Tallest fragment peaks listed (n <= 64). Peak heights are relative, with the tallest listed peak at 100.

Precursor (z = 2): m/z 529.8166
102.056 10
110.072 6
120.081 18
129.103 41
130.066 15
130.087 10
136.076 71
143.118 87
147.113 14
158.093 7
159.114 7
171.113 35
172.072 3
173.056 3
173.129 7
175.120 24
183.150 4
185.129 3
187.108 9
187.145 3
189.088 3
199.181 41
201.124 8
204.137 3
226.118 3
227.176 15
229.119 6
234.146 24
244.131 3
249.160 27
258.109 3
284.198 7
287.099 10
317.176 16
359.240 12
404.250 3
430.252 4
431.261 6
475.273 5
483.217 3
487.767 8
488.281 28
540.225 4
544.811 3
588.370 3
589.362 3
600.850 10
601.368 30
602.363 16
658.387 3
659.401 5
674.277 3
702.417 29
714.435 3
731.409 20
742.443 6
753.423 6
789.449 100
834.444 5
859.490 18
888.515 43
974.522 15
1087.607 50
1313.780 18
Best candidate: GIVSTLEALR
Chance of being right: 0.99
Elemental formula: C46H83N13O15 | Monoisotopic mass: 1057.6132 Da | Bond coverage: 7 of 9 | From protein: Translation initiation factor IF-3 (infC, A0AA87NQV2) | Protein positions: 29-38 | Precursor neutral mass: 1057.619 Da
Fragment ions:
102.056 10 immonium E
110.072 6 unassigned
120.081 18 unassigned
129.103 41 unassigned
130.066 15 unassigned
130.087 10 unassigned
136.076 71 unassigned
143.118 87 a2
147.113 14 unassigned
158.093 7 y1-NH3
159.114 7 unassigned
171.113 35 b2
172.072 3 unassigned
173.056 3 unassigned
173.129 7 unassigned
175.120 24 y1
183.150 4 unassigned
185.129 3 unassigned
187.108 9 unassigned
187.145 3 unassigned
189.088 3 unassigned
199.181 41 unassigned
201.124 8 unassigned
204.137 3 unassigned
226.118 3 unassigned
227.176 15 unassigned
229.119 6 unassigned
234.146 24 unassigned
244.131 3 unassigned
249.160 27 unassigned
258.109 3 unassigned
284.198 7 unassigned
287.099 10 unassigned
317.176 16 unassigned
359.240 12 y3
404.250 3 unassigned
430.252 4 unassigned
431.261 6 unassigned
475.273 5 unassigned
483.217 3 unassigned
487.767 8 unassigned
488.281 28 y4
540.225 4 unassigned
544.811 3 unassigned
588.370 3 unassigned
589.362 3 unassigned
600.850 10 unassigned
601.368 30 y5
602.363 16 unassigned
658.387 3 unassigned
659.401 5 unassigned
674.277 3 unassigned
702.417 29 y6
714.435 3 unassigned
731.409 20 unassigned
742.443 6 unassigned
753.423 6 b8-H2O
789.449 100 y7
834.444 5 unassigned
859.490 18 unassigned
888.515 43 y8
974.522 15 unassigned
1087.607 50 unassigned
1313.780 18 unassigned

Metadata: Sample conditions: material: cell pellet. enzyme=trypsin. Data acquired on Q Exactive.